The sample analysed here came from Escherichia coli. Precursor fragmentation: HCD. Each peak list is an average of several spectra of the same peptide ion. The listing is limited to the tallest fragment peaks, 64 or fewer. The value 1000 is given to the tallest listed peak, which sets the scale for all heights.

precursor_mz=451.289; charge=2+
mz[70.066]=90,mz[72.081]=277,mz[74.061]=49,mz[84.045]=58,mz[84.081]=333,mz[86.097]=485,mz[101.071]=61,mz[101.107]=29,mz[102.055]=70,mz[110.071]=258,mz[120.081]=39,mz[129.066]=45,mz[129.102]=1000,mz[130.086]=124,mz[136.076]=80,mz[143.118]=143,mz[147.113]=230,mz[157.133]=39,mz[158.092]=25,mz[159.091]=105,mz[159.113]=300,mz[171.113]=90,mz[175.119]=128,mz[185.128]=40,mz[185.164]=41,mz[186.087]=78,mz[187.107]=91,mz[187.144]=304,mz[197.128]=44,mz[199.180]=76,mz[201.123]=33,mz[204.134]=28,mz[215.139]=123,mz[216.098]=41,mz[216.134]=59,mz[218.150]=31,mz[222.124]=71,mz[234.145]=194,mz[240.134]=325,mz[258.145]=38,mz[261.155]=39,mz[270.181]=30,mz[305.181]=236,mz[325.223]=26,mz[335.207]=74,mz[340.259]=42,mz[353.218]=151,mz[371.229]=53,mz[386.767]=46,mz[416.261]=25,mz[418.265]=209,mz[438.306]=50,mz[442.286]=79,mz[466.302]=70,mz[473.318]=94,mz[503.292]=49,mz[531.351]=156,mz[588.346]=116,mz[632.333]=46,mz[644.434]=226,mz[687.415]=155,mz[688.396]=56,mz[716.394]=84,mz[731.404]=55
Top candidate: EKLIIASK
Certainty: 0.99
Chemical formula: C41H76N10O12
Matched intensity: 54%
Ions assigned:
mz[70.066]=90 <?>,mz[72.081]=277 <?>,mz[74.061]=49 <?>,mz[84.045]=58 <immonium E-H2O>,mz[84.081]=333 <immonium K-NH3>,mz[86.097]=485 <immonium L/I>,mz[101.071]=61 <?>,mz[101.107]=29 <immonium K>,mz[102.055]=70 <a1>,mz[110.071]=258 <?>,mz[120.081]=39 <?>,mz[129.066]=45 <?>,mz[129.102]=1000 <y1-H2O>,mz[130.086]=124 <y1-NH3>,mz[136.076]=80 <?>,mz[143.118]=143 <?>,mz[147.113]=230 <y1>,mz[157.133]=39 <?>,mz[158.092]=25 <?>,mz[159.091]=105 <?>,mz[159.113]=300 <?>,mz[171.113]=90 <?>,mz[175.119]=128 <?>,mz[185.128]=40 <?>,mz[185.164]=41 <?>,mz[186.087]=78 <?>,mz[187.107]=91 <?>,mz[187.144]=304 <?>,mz[197.128]=44 <?>,mz[199.180]=76 <?>,mz[201.123]=33 <y4-NH3^2>,mz[204.134]=28 <?>,mz[215.139]=123 <?>,mz[216.098]=41 <?>,mz[216.134]=59 <y2-H2O>,mz[218.150]=31 <?>,mz[222.124]=71 <?>,mz[234.145]=194 <y2>,mz[240.134]=325 <b2-H2O>,mz[258.145]=38 <b2>,mz[261.155]=39 <?>,mz[270.181]=30 <?>,mz[305.181]=236 <y3>,mz[325.223]=26 <?>,mz[335.207]=74 <?>,mz[340.259]=42 <LII internal>,mz[353.218]=151 <b3-H2O>,mz[371.229]=53 <b3>,mz[386.767]=46 <y7^2>,mz[416.261]=25 <?>,mz[418.265]=209 <y4>,mz[438.306]=50 <?>,mz[442.286]=79 <p-H2O^2>,mz[466.302]=70 <b4-H2O>,mz[473.318]=94 <?>,mz[503.292]=49 <?>,mz[531.351]=156 <y5>,mz[588.346]=116 <?>,mz[632.333]=46 <?>,mz[644.434]=226 <y6>,mz[687.415]=155 <?>,mz[688.396]=56 <?>,mz[716.394]=84 <?>,mz[731.404]=55 <?>